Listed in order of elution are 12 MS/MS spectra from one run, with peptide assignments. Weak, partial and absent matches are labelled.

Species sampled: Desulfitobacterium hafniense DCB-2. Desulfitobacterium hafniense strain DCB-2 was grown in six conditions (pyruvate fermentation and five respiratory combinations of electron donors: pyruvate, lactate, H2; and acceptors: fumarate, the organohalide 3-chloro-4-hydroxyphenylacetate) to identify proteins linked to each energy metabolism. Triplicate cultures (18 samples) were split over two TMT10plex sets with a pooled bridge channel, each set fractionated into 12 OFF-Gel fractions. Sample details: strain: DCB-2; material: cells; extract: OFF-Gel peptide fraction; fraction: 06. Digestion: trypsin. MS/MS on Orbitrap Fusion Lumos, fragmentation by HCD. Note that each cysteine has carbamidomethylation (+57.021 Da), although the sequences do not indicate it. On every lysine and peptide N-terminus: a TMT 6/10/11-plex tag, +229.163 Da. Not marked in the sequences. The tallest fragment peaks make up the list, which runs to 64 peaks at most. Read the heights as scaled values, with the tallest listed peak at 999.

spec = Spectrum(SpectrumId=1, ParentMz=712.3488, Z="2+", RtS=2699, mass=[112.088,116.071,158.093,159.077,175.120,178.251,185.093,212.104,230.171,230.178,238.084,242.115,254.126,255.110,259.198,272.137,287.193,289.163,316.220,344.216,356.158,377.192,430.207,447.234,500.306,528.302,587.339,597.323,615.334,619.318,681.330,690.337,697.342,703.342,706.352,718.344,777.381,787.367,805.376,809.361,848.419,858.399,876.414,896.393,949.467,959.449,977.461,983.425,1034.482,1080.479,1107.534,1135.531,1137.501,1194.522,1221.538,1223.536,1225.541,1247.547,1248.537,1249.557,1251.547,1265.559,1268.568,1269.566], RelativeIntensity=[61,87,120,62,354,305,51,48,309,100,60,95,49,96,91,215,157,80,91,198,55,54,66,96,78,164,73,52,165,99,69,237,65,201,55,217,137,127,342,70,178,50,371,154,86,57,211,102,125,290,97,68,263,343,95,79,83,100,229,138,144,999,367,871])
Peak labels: 175.12: y1; 289.16: y2; 447.23: y4; 619.32: y6; 706.35: y7; 1137.50: y11; 287.19: b1; 718.34: b5; 805.38: b6; 876.41: b7; 977.46: b8; 1034.48: b9; 1135.53: b10; 158.09: y1-NH3; 272.14: y2-NH3; 430.21: y4-NH3; 787.37: b6-H2O; 858.40: b7-H2O; 959.45: b8-H2O; 259.20: a1; 777.38: a6; 848.42: a7; 949.47: a8; 1107.53: a10; 703.34: p-H2O++; 112.09: imm R-NH3; 230.17: intact tag
Peptide: GPSSCSATGTNR
Confidence in the match: confident, 99%
Precursor mass error: +7.5 ppm
Backbone bonds with an ion: 8 of 11
Species: Achromobacter lyticus

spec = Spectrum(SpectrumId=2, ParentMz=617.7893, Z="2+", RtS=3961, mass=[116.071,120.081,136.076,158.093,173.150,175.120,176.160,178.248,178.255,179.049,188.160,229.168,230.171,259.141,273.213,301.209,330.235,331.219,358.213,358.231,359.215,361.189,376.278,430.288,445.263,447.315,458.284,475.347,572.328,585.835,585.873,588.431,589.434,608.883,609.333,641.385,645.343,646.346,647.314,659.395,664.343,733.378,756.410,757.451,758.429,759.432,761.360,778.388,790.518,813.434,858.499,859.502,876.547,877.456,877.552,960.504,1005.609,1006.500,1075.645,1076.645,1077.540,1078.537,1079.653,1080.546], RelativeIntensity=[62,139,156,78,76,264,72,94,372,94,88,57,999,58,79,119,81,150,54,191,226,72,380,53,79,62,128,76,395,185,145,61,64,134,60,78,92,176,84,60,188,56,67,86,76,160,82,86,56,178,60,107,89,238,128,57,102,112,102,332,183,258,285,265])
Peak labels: none
Peptide: unassigned

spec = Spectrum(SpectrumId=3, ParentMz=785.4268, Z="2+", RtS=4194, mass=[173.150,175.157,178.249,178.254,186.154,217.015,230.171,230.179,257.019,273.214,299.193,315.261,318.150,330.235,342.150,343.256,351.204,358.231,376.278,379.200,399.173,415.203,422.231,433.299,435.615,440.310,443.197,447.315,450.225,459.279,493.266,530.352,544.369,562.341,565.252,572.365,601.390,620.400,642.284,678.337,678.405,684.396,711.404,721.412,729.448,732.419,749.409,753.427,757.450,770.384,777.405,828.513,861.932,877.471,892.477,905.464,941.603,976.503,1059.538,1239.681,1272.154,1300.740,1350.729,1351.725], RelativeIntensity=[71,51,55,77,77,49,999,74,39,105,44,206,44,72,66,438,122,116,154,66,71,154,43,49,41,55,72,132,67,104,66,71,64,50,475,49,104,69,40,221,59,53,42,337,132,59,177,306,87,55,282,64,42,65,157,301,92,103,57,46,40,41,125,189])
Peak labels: 376.28: y1; 447.32: y2; 450.23: b2; 565.25: b3; 678.34: b4; 777.41: b5; 905.46: b6; 976.50: b7; 530.35: y3-CH4SO; 601.39: y4-CH4SO; 729.45: y5-CH4SO; 828.51: y6-CH4SO; 941.60: y7-CH4SO; 1059.54: b8-CH4SO; 422.23: a2; 749.41: a5; 877.47: a6; 753.43: p-CH4SO++; 230.17: intact tag
Peptide: GM[Dioxidation]DLVQAM[Oxidation]AK
Confidence in the match: fairly confident, 90%
Precursor mass error: +5.3 ppm
Backbone bonds with an ion: 8 of 9
Species: Desulfitobacterium hafniense

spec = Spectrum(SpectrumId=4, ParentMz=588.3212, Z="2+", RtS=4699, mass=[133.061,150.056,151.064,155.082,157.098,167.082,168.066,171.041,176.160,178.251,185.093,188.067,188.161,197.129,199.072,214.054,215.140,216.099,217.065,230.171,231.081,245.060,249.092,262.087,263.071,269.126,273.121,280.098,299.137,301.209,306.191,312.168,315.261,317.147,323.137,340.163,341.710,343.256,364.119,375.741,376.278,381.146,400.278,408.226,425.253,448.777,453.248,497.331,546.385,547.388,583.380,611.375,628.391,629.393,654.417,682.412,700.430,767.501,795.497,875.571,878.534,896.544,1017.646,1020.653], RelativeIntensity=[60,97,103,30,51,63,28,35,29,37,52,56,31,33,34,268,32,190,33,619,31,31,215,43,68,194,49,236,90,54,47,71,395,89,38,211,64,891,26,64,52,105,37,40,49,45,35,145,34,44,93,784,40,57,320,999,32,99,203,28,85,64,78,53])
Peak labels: 133.06: y1; 280.10: y2; 381.15: y3; 343.26: b1; 497.33: b3; 611.38: b4; 682.41: b5; 795.50: b6; 896.54: b7; 216.10: y2-CH4SO; 262.09: y2-H2O; 263.07: y2-NH3; 317.15: y3-CH4SO; 364.12: y3-NH3; 878.53: b7-H2O; 315.26: a1; 583.38: a4; 654.42: a5; 767.50: a6; 155.08: int(PG); 197.13: int(IT-H2O); 215.14: int(IT); 231.08: int(TM[Oxidation]-H2O); 249.09: int(TM[Oxidation]); 269.13: int(PGN); 340.16: int(PGNA); 453.25: int(PGNAI); 230.17: intact tag
Peptide: IPGNAITM[Oxidation]N
Confidence in the match: confident, 99%
Precursor mass error: +5.1 ppm
Backbone bonds with an ion: 7 of 8
Species: Desulfitobacterium hafniense

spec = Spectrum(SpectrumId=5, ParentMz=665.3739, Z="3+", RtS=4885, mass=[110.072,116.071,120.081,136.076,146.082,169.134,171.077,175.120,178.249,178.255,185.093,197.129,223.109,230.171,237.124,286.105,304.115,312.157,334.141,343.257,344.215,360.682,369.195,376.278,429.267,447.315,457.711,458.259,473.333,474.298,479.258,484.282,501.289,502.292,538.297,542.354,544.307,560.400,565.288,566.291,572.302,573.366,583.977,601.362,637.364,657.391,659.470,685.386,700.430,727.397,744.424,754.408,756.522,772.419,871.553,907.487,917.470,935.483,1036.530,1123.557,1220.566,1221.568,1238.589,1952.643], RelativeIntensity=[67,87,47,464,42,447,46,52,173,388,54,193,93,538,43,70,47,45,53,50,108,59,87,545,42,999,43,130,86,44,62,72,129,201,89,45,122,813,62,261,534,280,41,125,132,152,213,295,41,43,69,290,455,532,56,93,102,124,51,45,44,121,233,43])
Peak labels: 376.28: y1; 447.32: y2; 560.40: y3; 659.47: y4; 756.52: y5; 871.55: y6; 344.22: b1; 458.26: b2; 572.30: b3; 685.39: b4; 772.42: b5; 935.48: b6; 1036.53: b7; 1123.56: b8; 1238.59: b9; 754.41: b5-H2O; 917.47: b6-H2O; 1221.57: b9-NH3; 544.31: a3; 657.39: a4; 744.42: a5; 907.49: a6; 169.13: int(PV-CO); 197.13: int(PV); 286.11: int(TSD-H2O); 304.12: int(TSD); 312.16: int(DPV); 136.08: imm Y; 230.17: intact tag
Peptide: NNNLSYTSDPVIAK
Confidence in the match: confident, 99%
Precursor mass error: +5.6 ppm
Backbone bonds with an ion: 13 of 13
Species: Desulfitobacterium hafniense

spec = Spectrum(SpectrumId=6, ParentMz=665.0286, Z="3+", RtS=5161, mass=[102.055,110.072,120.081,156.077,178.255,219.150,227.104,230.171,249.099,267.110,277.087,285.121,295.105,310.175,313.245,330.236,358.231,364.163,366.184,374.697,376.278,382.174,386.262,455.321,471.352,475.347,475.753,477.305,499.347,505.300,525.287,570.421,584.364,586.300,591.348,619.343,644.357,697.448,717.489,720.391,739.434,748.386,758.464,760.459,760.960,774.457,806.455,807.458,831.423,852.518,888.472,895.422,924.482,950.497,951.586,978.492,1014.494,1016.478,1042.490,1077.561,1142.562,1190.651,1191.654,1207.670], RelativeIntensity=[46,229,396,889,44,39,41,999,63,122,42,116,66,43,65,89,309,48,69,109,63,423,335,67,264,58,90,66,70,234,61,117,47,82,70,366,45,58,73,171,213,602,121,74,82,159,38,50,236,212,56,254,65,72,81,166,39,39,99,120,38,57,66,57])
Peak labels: 156.08: y1; 285.12: y2; 382.17: y3; 739.43: y4; 852.52: y5; 951.59: y6; 358.23: b1; 505.30: b2; 619.34: b3; 748.39: b4; 895.42: b5; 1042.49: b6; 806.46: b9++; 267.11: y2-H2O; 364.16: y3-H2O; 831.42: b5-CH4SO; 978.49: b6-CH4SO; 1077.56: b7-CH4SO; 1190.65: b8-CH4SO; 330.24: a1; 477.31: a2; 591.35: a3; 720.39: a4; 1014.49: a6; 227.10: int(PE); 277.09: int(EM[Oxidation]); 455.32: int(KP); 471.35: int(LK); 570.42: int(VLK); 584.36: int(KPE); 697.45: int(LKPE); 717.49: int(FVLK); 102.06: imm E; 110.07: imm H; 120.08: imm F; 230.17: intact tag; 1191.65: b8-CH4SO M+1
Peptide: QFNEM[Oxidation]FVLKPEH
Confidence in the match: confident, 99%
Precursor mass error: +4.8 ppm
Backbone bonds with an ion: 11 of 11
Species: Desulfitobacterium hafniense

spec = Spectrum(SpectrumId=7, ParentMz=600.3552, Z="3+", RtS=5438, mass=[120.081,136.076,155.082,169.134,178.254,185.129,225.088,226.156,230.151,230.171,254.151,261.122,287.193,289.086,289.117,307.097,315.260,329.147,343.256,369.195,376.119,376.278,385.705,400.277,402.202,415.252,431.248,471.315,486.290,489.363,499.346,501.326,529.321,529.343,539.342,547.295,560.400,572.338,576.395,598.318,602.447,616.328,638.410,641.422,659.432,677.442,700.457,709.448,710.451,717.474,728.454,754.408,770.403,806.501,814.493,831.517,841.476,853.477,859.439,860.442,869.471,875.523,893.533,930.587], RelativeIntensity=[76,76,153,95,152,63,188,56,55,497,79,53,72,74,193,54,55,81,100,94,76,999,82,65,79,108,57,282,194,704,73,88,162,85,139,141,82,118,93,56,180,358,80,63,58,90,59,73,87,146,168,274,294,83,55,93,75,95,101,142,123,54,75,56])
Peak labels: none
Peptide: unknown

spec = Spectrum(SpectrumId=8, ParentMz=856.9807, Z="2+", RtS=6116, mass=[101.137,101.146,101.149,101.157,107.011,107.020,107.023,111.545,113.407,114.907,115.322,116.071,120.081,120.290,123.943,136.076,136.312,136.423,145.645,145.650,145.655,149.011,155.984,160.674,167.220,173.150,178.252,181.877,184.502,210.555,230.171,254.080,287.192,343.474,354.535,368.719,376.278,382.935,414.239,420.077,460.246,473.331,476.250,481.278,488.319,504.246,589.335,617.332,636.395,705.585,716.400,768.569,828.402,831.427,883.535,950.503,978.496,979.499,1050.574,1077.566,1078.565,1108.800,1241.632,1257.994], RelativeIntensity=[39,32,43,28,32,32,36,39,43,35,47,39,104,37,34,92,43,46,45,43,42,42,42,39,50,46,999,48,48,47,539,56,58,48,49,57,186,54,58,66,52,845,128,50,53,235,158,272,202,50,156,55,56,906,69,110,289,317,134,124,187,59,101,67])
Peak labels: 376.28: y1; 473.33: y2; 636.40: y3; 287.19: b1; 504.25: b3; 617.33: b4; 716.40: b5; 831.43: b6; 978.50: b7; 1077.57: b8; 476.25: a3; 589.34: a4; 950.50: a7; 120.08: imm F; 136.08: imm Y; 230.17: intact tag; 979.50: b7 M+1
Peptide: GGCLVDFVYPK
Confidence in the match: confident, 99%
Precursor mass error: +5.6 ppm
Backbone bonds with an ion: 9 of 10
Species: Desulfitobacterium hafniense

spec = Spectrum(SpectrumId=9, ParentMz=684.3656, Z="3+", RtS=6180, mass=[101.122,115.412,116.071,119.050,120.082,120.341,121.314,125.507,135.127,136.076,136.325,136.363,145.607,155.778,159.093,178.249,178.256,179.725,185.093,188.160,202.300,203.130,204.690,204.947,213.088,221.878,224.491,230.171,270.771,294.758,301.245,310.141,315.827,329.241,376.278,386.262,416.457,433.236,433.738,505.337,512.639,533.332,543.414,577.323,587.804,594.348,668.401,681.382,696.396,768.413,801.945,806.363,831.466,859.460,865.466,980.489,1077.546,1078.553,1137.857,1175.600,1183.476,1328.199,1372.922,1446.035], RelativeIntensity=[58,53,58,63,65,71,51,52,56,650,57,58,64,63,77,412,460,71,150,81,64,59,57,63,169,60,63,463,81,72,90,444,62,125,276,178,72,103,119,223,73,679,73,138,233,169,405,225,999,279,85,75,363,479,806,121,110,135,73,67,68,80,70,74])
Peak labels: none
Peptide: none found

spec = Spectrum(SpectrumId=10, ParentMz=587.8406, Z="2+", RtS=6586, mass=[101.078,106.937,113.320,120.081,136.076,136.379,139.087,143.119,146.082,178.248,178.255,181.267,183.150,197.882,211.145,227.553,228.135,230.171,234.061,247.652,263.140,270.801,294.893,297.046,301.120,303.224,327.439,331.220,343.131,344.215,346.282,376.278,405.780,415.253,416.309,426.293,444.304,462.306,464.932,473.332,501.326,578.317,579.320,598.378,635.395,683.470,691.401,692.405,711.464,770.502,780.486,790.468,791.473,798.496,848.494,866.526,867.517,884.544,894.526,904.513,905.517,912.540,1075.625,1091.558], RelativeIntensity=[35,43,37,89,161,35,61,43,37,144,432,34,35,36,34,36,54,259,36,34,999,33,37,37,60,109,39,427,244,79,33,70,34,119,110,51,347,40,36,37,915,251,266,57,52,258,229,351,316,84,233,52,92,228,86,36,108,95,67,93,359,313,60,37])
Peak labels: 263.14: y2; 331.22: b1; 444.30: b2; 501.33: b3; 598.38: b4; 711.46: b5; 798.50: b6; 912.54: b7; 426.29: b2-H2O; 780.49: b6-H2O; 894.53: b7-H2O; 303.22: a1; 416.31: a2; 473.33: a3; 683.47: a5; 770.50: a6; 884.54: a7; 183.15: int(PL-CO); 211.15: int(PL); 120.08: imm F; 230.17: intact tag
Peptide: TIGPLSNPF
Confidence in the match: confident, 99%
Precursor mass error: +5.9 ppm
Backbone bonds with an ion: 7 of 8
Species: Desulfitobacterium hafniense

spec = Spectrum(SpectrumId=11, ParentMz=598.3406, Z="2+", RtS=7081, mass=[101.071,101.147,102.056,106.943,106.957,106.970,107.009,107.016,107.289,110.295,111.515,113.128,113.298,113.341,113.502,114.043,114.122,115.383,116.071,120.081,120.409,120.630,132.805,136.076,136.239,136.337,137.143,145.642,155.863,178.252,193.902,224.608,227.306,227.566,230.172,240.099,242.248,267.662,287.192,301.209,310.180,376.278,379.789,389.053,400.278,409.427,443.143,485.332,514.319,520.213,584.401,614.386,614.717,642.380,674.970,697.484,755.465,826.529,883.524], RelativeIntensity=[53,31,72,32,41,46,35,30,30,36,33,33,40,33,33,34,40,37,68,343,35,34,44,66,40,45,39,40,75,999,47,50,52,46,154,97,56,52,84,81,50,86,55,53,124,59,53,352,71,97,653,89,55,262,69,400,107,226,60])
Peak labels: 287.19: b1; 400.28: b2; 514.32: b3; 642.38: b4; 755.47: b5; 883.52: b6; 614.39: a4; 101.07: imm Q; 120.08: imm F; 230.17: intact tag
Peptide: GLNQLQFF
Confidence in the match: tentative, 50%
Other contenders: none of these (tentative, 50%)

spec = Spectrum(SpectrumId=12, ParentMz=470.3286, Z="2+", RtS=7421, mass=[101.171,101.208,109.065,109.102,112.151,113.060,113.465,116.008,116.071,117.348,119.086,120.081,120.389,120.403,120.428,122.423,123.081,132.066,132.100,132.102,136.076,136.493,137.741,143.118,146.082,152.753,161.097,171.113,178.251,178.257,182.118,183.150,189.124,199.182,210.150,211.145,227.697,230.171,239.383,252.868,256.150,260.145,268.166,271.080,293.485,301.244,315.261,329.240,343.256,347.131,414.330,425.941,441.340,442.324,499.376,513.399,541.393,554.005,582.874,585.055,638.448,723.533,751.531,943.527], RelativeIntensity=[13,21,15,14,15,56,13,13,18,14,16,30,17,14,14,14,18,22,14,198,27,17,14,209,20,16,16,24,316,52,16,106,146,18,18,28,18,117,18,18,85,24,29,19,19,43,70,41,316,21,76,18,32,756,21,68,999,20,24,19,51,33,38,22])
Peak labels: 132.10: y1; 189.12: y2; 343.26: b1; 442.32: b2; 541.39: b3; 638.45: b4; 751.53: b5; 171.11: y2-H2O; 315.26: a1; 414.33: a2; 513.40: a3; 723.53: a5; 183.15: int(PI-CO); 211.15: int(PI); 268.17: int(PIG); 230.17: intact tag
Peptide: LVVPIGL
Confidence in the match: tentative, 50%
Other contenders: LVVPLGI (tentative, 50%)
I/L variants: identical fragment masses.